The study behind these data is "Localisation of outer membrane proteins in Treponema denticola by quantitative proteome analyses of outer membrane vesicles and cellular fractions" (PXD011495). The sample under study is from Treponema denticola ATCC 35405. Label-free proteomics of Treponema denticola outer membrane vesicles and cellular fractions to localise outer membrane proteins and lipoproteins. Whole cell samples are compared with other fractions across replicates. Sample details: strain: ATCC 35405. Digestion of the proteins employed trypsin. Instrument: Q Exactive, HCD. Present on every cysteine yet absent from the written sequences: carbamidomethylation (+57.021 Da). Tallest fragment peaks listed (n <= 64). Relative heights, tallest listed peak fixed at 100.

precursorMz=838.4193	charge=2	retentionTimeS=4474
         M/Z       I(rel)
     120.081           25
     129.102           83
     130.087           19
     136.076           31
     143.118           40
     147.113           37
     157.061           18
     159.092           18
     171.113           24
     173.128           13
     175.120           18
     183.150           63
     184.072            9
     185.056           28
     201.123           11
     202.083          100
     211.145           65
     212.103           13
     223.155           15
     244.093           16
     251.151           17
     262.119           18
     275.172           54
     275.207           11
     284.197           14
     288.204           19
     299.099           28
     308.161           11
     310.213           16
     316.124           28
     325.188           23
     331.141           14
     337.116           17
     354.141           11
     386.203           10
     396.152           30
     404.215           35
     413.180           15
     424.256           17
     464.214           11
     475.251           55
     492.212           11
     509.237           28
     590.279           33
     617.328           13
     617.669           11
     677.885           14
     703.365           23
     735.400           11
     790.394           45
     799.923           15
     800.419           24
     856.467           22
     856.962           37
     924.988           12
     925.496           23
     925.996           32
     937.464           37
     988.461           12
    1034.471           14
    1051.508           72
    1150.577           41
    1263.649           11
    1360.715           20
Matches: {"SNNPLVNFSLDAEGAK": "firm, 99%"}
Modifications: none; Elemental formula: C72H114N20O26; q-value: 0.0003; Taxon: Treponema denticola; Precursor neutral mass: 1674.824 Da
Identified fragments: 120.081 immonium F, 129.102 y1-H2O, 130.087 y1-NH3, 147.113 y1, 183.150 internal PL-CO, 184.072 b2-H2O, 185.056 b2-NH3, 201.123 y2-NH3, 202.083 b2, 211.145 internal PL, 212.103 internal NP, 262.119 internal NF, 275.172 y3, 299.099 b3-NH3, 310.213 internal PLV, 316.124 b3, 325.188 internal NPL, 386.203 y4-H2O, 396.152 b4-NH3, 404.215 y4, 413.180 b4, 424.256 internal NPLV, 475.251 y5, 509.237 b5-NH3, 590.279 y6, 703.365 y7, 790.394 y8, 937.464 y9, 1051.508 y10, 1150.577 y11, 1263.649 y12, 1360.715 y13